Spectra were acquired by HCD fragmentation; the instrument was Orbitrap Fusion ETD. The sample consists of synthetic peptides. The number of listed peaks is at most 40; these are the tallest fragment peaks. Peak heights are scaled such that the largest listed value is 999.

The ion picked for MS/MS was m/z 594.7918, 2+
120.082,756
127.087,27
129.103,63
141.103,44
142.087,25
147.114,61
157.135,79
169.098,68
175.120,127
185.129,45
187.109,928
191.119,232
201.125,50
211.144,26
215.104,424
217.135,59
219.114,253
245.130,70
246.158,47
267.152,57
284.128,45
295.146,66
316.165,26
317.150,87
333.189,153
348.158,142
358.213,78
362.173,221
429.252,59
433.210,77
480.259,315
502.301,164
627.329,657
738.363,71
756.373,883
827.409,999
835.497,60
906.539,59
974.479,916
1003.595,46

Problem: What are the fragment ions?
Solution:
120.082 Imm-F
175.120 y1
187.109 a2
191.119 internal FA-CO
215.104 b2
219.114 internal FA
246.158 y2
267.152 internal FF-CO
295.146 internal FF
316.165 y3-NH3
333.189 y3
348.158 internal FAE
362.173 b3
433.210 b4
480.259 y4
627.329 y5
738.363 y6-H2O
756.373 y6
827.409 y7
974.479 y8

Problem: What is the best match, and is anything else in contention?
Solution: DVFAEFFSAR (near certain)

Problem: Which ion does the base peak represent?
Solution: For m/z 827.409, the assignment is y7: the last 7 residues (AEFFSAR), charge 1+.

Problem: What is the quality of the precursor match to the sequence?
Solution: That is an error of +6.7 ppm, since the calculated m/z is 594.7878.

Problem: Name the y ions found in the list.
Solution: y1, y2, y3, y4, y5, y6, y7 and y8.

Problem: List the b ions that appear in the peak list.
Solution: b2, b3 and b4.